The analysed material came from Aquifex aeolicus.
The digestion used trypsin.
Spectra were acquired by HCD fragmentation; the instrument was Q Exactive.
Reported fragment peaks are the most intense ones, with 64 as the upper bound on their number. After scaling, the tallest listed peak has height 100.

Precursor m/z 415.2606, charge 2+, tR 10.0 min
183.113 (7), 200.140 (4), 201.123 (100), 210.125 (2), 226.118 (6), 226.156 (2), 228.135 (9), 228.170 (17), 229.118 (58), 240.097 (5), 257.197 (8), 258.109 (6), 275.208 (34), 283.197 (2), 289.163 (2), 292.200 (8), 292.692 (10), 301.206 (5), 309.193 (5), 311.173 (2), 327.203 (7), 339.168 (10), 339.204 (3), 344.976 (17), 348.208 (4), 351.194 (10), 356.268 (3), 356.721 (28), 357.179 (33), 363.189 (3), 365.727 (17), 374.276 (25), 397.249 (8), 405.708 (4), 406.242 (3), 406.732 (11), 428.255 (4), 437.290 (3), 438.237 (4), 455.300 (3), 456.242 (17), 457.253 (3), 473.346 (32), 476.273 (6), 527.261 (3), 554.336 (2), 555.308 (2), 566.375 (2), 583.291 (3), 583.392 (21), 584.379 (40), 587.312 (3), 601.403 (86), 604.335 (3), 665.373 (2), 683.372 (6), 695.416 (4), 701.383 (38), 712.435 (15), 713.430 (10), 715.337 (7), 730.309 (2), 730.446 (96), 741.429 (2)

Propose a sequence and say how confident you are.
VEQVVKK
Reliability: 0.99

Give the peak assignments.
201.123 -> a2, 730.446 -> y6, 601.403 -> y5, 229.118 -> b2, 584.379 -> y5-17, 275.208 -> y2, 357.179 -> b3, 473.346 -> y4, 356.721 -> y6-18^2, 374.276 -> y3, 456.242 -> b4, 228.170 -> int. VK, 365.727 -> y6^2, 712.435 -> y6-18, 292.692 -> y5-17^2, 339.168 -> b3-18, 228.135 -> int. QV, 257.197 -> y2-18, 327.203 -> int. QVV, 258.109 -> int. EQ, 301.206 -> y5^2, 240.097 -> int. EQ-18, 438.237 -> b4-18, 200.140 -> int. QV-28, 455.300 -> int. QVVK, 356.268 -> y3-18, 555.308 -> b5
Further peaks fit a co-eluting peptide: KPQLSEK, charge 2, m/z 415.24; its peaks: 226.156 -> b2, 363.189 -> y3, 476.273 -> y4, 604.335 -> y5, 683.372 -> b6, 701.383 -> y6